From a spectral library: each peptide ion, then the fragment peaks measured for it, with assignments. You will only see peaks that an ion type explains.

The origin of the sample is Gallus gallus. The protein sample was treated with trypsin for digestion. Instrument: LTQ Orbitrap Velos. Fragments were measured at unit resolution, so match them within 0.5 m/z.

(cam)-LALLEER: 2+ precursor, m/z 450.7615
731.6(11) y(6) isotope|730.5(34) y(6)|660.6(30) y(5) isotope
659.5(100) y(5)|547.3(11) y(4) isotope|546.4(52) y(4)
365.8(77) y(6)^2|355.2(24) b(3)|304.3(19) y(2)
242.1(56) b(2)|214.1(38) a(2)|175.2(5) y(1)
171.1(6) b(1)
How sure: strong

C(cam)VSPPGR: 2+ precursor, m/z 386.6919
514.3(32) y(5) isotope|513.3(100) y(5)|427.2(10) y(4) isotope
426.2(30) y(4)|347.1(24) b(3)|329.0(15) b(3)-18 or y(3)
260.2(39) b(2)|232.0(67) y(2) or a(2)
How sure: strong